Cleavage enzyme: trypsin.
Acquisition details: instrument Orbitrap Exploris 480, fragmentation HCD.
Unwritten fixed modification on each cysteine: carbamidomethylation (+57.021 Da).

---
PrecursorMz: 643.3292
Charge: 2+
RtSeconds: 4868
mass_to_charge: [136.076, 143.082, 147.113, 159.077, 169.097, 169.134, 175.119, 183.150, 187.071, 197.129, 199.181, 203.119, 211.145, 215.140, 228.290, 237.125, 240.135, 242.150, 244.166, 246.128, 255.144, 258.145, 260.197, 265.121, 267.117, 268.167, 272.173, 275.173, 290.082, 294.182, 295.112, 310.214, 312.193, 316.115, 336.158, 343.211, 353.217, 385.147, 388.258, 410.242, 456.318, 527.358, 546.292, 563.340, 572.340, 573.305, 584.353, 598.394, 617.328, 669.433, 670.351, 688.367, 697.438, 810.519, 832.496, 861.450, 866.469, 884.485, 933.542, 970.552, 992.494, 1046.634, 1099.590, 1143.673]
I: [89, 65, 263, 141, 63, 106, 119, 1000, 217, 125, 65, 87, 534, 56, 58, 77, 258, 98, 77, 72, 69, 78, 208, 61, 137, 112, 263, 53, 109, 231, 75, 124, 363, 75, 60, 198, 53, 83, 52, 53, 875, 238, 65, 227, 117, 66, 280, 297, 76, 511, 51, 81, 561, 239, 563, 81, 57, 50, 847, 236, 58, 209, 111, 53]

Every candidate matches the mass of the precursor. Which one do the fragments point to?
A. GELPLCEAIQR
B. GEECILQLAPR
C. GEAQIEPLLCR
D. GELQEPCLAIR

B, sequence GEECILQLAPR. For the b and y ions, the match counts are 3 for A, 10 for B, 3 for C and 3 for D.

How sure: high, 90%
Fragment ions:
697.44	y6
584.35	y5
272.17	y2
810.52	y7
970.55	y8
187.07	b2
343.21	y3
159.08	a2
175.12	y1
1099.59	y9
316.12	b3
255.14	y2-NH3
410.24	int QLAP